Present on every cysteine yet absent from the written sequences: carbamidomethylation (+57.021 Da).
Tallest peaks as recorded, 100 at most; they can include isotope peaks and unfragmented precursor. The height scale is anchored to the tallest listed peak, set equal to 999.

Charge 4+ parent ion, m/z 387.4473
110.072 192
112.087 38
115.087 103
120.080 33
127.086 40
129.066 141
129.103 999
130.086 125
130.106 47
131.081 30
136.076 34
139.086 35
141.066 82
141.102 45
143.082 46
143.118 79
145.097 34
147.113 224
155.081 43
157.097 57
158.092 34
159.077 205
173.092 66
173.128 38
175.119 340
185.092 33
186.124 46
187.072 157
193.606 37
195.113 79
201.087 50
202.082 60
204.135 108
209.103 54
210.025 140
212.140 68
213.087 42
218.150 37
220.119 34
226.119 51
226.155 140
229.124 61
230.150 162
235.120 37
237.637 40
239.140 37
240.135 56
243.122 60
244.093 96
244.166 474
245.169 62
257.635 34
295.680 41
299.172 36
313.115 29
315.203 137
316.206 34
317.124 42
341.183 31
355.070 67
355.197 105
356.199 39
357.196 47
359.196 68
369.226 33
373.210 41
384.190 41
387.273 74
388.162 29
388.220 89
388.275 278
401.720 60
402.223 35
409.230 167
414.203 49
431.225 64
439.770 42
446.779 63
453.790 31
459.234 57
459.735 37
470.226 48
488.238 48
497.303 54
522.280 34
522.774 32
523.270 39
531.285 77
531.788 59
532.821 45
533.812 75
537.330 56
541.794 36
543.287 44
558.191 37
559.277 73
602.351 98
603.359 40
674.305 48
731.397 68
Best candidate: TKSNAGADAETKEPK
Match confidence: 0.99
Next best: n/a
Modifications: none | Share of listed intensity explained: 41% | Cleavages seen: 9 of 14 | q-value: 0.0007 | Protein: Acrosomal protein KIAA1210 (KIAA1210, Q9ULL0) | Residues: 1600-1614 | Taxon: Homo sapiens | Measured neutral mass: 1545.760 Da | Residues whose order the peaks leave open: T1-K2, S3-N4, A5-A7, T11-K12
What each peak is: y1-18 = 129.103; y2 = 244.166; y1 = 147.113; b2 = 230.150; y2-18 = 226.155; y1-17 = 130.086; y3-18 = 355.197; y5 = 602.351; int GAD = 244.093; int ETK = 359.196; b2-18 = 212.140; y6 = 731.397; b4 = 431.225; y2 iso1 = 245.169; b5-17^2 = 243.122; y7^2 = 401.720; y8^2 = 459.234; b4-17 = 414.203; int ETKE = 488.238; y1-18 iso1 = 130.106; y6-18^2 = 357.196; y3 = 373.210; y5 iso1 = 603.359; y3-18 iso1 = 356.199; y8^2 iso1 = 459.735; b3-18 = 299.172; y7^2 iso1 = 402.223; int ETK-18 = 341.183

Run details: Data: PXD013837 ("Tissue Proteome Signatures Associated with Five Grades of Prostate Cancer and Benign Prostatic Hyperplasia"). The sample was sourced from Homo sapiens. The sample: material: prostate tissue; clinical group: benign prostatic hyperplasia. Digestion: trypsin. Fragmentation: HCD; instrument: Q Exactive.